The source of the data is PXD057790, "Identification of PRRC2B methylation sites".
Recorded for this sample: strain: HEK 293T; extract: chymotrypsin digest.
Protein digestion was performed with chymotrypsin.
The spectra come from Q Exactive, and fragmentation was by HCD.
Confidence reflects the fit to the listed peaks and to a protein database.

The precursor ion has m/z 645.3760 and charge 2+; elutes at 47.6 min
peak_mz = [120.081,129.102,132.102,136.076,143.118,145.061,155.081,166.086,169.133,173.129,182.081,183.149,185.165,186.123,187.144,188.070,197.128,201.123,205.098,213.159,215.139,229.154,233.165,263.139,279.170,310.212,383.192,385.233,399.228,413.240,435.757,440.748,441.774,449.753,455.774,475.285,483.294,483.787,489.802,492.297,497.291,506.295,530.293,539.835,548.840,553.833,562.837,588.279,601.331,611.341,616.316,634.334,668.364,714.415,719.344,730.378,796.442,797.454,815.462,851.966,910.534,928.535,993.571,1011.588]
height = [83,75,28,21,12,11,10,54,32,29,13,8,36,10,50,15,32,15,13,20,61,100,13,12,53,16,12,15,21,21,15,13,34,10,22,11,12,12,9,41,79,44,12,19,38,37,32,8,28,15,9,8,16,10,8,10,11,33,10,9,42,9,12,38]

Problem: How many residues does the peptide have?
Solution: Residues: 12.

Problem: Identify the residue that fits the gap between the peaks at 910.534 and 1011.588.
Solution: Taking the difference yields 101.054, in agreement with threonine (T), residue mass 101.048.

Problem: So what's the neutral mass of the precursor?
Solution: It is 1288.737 Da, since (m/z − 1.00728) × 2 gives that value.

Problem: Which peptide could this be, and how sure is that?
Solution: SGEKKAPVLTLF (99%)

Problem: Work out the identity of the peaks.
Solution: immonium F 120.081 | b10-H2O++ 497.291 | y1+ 166.086 | y2+ 279.170 | b10++ 506.295 | b9+ 910.534 | b10+ 1011.588 | b11-H2O++ 553.833 | b8+ 797.454 | b11++ 562.837 | b6+ 601.331 | b9++ 455.774 | b8++ 399.228 | int. PVL 310.212 | b10-H2O+ 993.571 | b5+ 530.293 | b2+ 145.061

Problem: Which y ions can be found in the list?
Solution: y1 and y2.

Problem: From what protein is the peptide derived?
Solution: Lariat debranching enzyme (DBR1, Q9UK59), residues 69 to 80.

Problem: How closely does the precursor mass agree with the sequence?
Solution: The mass error is -1.3 ppm, as the calculated m/z is 645.3768.

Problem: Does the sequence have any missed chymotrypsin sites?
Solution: Missed sites: 2, after L9 and L11.